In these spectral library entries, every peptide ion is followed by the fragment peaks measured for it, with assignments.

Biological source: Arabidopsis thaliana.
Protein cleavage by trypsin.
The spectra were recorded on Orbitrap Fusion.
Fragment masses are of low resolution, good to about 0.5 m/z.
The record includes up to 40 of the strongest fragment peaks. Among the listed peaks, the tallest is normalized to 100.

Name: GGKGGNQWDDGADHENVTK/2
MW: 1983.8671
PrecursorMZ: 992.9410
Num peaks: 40
461.3 11 y4+
590.3 8 y5+
599.2 9 b7+
709.4 9 y6-H2O+
723.2 9
727.4 48 y6+
728.2 15
773.3 11
777.3 7
819.8 12 b16++
860.6 34
869.4 42 b17++
878.3 42
879.3 36
897.4 43
900.4 49 b9+
911.1 38
919.9 52 b18++
935.9 49 y17++
954.6 42
970.5 100 y9+
971.4 30 y9+ isotope
974.8 28
975.4 58
975.9 32
1015.4 50 b10+
1064.9 8
1065.5 8
1067.6 10 y10-H2O+
1085.5 35 y10+
1086.4 18 y10+ isotope
1200.6 30 y11+
1240.5 8 b13-H2O+
1241.6 9 b13-NH3+
1258.6 37 b13+
1259.5 19 b13+ isotope
1386.6 16 y12+
1387.6 12 y12+ isotope
1395.5 9 b14+
1524.6 17 b15+
Certainty: 0.99

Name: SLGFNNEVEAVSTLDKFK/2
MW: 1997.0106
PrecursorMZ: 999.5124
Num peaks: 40
173.1 59 a2+
175.1 35
177.1 45
201.0 45 b2+
228.1 43
244.0 36
258.1 74 b3+
355.2 39
405.0 36 b4+
412.1 35
422.4 40 y3+
537.2 50 y4+
538.4 34
616.3 35 b6-NH3+
731.4 44
745.3 55 b7-NH3+
797.7 37 y14++
838.4 61 y7+
839.5 72
889.5 41
899.4 40 y16++
900.0 35
938.5 39
991.6 91
1008.6 85 y9+
1009.6 78
1072.6 34
1109.5 40
1124.0 35
1137.6 53 y10+
1137.9 38
1138.6 76
1139.7 37
1236.8 100 y11+
1237.7 53 y11+ isotope
1365.7 34 y12+
1366.7 58
1480.7 42
1595.0 40
1595.9 59
Certainty: 0.99

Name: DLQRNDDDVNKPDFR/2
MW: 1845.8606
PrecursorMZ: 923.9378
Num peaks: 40
322.1 68 y2+
323.2 13
534.3 11 y4+
627.4 13 b5+
742.3 37 b6+
743.3 21 b6+ isotope
792.5 17
798.5 92
799.4 51
800.7 20
809.6 24
810.5 62
810.9 22
857.5 100 b7+
866.4 62
866.9 87 y14++
867.4 60
867.9 75
875.5 66 y7+
906.4 40
907.5 37
972.4 37 b8+
973.4 44
987.6 17
990.5 49 y8+
991.5 35 y8+ isotope
992.5 14
1048.5 16
1049.4 25
1050.4 53
1051.3 21
1105.5 30 y9+
1106.6 15 y9+ isotope
1186.5 20
1410.8 21 b12+
1508.8 12
1509.7 23
1525.7 44 b13+
1526.7 77
1527.6 26
Certainty: 0.99

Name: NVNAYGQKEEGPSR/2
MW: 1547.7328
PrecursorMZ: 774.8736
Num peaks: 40
328.0 13 b3+
349.1 6
359.1 9 y3+
399.2 16 b4+
416.3 33 y4+
458.1 7
545.3 34 y5+
546.2 9 y5+ isotope
611.1 14 y11++
611.8 20
660.2 37
660.7 43
661.2 98
668.3 84 y12++
668.7 33
674.4 39 y6+
717.7 81
718.3 100
718.8 39
726.5 51
739.0 31
756.6 85
757.1 48
766.5 44
802.4 19 y7+
875.4 7 b8+
930.5 7 y8+
970.6 6 y9-NH3+
987.5 98 y9+
988.5 31 y9+ isotope
1004.6 12 b9+
1098.4 8
1133.5 12 b10+
1150.6 43 y10+
1151.6 30 y10+ isotope
1161.7 6
1221.6 23 y11+
1222.6 10 y11+ isotope
1335.6 23 y12+
1336.6 16 y12+ isotope
Certainty: 0.99

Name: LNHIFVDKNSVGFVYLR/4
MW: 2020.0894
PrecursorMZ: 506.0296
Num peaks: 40
159.1 7
173.1 9
175.1 21 y1+
177.1 7
186.1 6
201.1 8
219.2 8
226.1 9 y3++
235.1 6
249.1 9
251.1 7
271.2 6 y2-NH3+
277.2 8
288.2 24 y2+
299.2 5
304.2 5
347.1 6 b3-H2O+
365.1 27 b3+
366.2 7 b3+ isotope
433.2 5
434.2 7 y3-NH3+
451.3 100 y3+
452.3 22 y3+ isotope
453.3 7
478.3 14 b4+
487.9 8
550.3 47 y4+
551.3 12 y4+ isotope
562.5 6
568.3 6
572.3 7
625.4 16 b5+ or b11-H2O++
640.3 6
644.7 8
662.7 6
697.3 9 y5+
724.3 7 b6+
754.4 33 y6+
755.4 15 y6+ isotope
839.4 7 b7+
Certainty: 0.99